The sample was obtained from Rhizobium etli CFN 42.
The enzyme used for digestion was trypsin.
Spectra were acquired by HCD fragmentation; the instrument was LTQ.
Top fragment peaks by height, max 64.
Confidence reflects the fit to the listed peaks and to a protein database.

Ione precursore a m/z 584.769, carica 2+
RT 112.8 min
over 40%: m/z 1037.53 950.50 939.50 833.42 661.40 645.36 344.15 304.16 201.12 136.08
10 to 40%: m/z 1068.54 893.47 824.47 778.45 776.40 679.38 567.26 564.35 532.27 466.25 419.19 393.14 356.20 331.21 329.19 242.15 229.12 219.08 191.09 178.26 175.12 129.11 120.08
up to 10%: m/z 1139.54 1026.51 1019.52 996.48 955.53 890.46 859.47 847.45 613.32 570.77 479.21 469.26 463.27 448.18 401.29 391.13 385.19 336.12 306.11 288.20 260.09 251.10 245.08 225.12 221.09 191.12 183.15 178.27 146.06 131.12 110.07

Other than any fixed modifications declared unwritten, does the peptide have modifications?
No modification to report.

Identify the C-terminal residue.
Arginine, written R.

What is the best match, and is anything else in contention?
DGYGMLIDER - 99%

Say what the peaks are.
175.12 -> y1, 304.16 -> y2, 419.19 -> y3, 532.27 -> y4, 645.36 -> y5, 776.40 -> y6, 833.42 -> y7, 996.48 -> y8, 336.12 -> b3, 393.14 -> b4, 136.08 -> imm. Y
Likely co-fragmented peptide: VEDYPYLLR (2+), giving 229.12 -> b2, 288.20 -> y2, 344.15 -> b3, 401.29 -> y3, 564.35 -> y4, 661.40 -> y5, 824.47 -> y6, 939.50 -> y7, 1068.54 -> y8